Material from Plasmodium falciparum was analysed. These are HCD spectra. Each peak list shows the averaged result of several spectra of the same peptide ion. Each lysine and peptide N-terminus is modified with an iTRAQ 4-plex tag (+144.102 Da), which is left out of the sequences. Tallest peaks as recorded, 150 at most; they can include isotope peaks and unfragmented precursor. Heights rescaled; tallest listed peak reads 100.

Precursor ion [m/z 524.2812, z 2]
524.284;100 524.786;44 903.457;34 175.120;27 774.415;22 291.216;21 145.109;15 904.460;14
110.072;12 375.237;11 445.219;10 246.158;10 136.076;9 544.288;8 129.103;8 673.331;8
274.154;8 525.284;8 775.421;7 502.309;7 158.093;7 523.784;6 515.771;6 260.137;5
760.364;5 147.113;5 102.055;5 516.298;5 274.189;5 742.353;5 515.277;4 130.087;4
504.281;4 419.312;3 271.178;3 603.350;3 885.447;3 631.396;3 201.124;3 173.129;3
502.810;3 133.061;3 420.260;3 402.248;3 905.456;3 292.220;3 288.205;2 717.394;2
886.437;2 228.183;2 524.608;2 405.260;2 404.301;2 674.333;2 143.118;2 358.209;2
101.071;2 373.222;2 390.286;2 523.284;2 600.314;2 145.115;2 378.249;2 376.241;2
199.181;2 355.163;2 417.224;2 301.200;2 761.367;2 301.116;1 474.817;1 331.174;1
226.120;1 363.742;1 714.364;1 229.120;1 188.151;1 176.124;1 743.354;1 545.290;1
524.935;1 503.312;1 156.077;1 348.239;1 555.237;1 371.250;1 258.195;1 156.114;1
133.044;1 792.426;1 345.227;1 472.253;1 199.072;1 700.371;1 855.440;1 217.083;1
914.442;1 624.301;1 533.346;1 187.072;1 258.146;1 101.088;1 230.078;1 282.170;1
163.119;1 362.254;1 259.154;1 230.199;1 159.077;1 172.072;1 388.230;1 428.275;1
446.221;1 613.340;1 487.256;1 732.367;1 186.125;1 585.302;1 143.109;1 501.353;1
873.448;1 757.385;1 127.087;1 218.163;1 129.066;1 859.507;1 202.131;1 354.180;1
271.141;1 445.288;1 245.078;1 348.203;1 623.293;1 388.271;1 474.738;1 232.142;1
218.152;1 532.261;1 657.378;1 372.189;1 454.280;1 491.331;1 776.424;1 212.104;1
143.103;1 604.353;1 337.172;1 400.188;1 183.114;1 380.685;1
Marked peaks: y1 +R 175.120; y2 +L 288.205; y3 +S 375.237; y4 +E 504.281; y5 +V 603.350; y6 +N 717.394; y7 +G 774.415; b1 +E 274.154; b2 +G 331.174; b3 +N 445.219; b4 +V 544.288; b5 +E 673.331; b6 +S 760.364; b7 +L 873.448; y1-NH3 158.093; y2-NH3 271.178; y3-NH3 358.209; y4-NH3 487.256; y6-NH3 700.371; y7-NH3 757.385; b6-H2O 742.353; b7-H2O 855.440; a1 246.158; a3 417.224; a4 516.298; a6 732.367; precursor-H2O²⁺ 515.277; precursor-NH3²⁺ 515.771; precursor²⁺ 524.284; GNV internal 271.141; GNVE internal 400.188; immonium E 102.055; intact tag 145.109; y1 isotope 176.124; y3 isotope 376.241; b3 isotope 446.221; precursor²⁺ isotope 524.786; precursor²⁺ 2nd isotope 525.284; b4 isotope 545.290; y5 isotope 604.353; b5 isotope 674.333; b6-H2O isotope 743.354; b6 isotope 761.367; y7 isotope 775.421; y7 2nd isotope 776.424
Top candidate: EGNVESLR, very high, 99%
Modified residues: only the fixed ones
Monoisotopic mass: 1046.5478 Da
Intensity explained: 57%
Bond coverage: 7 of 7